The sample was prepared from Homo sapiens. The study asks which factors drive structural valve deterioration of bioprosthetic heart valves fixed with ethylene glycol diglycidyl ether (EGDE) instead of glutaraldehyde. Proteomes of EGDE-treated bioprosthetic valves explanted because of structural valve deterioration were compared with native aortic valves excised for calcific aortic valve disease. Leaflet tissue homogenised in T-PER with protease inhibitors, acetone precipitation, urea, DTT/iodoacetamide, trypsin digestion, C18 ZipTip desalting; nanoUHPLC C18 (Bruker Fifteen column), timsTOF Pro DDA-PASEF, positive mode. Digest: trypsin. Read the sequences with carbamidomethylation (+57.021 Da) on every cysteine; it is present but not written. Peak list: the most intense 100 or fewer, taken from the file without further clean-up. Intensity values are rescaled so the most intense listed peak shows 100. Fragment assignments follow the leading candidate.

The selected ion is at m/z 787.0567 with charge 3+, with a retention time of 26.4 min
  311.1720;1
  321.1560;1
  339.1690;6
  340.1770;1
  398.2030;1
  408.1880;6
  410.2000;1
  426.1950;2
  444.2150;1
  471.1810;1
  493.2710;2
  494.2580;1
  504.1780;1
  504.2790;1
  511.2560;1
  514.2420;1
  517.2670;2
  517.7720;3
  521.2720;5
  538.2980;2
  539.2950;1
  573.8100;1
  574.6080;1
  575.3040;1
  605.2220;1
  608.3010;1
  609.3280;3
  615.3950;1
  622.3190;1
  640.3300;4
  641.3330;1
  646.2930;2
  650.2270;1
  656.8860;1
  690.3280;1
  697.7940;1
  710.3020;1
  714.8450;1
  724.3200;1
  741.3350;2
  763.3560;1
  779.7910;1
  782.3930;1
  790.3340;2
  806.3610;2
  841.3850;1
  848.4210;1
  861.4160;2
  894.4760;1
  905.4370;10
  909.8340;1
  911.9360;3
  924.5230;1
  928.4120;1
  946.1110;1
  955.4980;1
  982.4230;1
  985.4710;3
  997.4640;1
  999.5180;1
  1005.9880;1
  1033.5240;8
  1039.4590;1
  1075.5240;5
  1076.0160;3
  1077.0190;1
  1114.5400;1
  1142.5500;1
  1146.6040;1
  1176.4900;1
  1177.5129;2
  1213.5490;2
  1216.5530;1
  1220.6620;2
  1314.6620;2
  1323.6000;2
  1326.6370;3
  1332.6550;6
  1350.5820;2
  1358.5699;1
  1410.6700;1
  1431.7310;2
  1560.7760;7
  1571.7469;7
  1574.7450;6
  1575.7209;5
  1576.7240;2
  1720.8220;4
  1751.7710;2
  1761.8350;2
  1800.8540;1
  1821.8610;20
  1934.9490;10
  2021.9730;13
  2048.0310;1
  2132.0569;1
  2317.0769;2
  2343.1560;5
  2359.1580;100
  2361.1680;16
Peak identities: no ion series assigned
Suggested sequence: not identified
Neutral mass: 2358.148 Da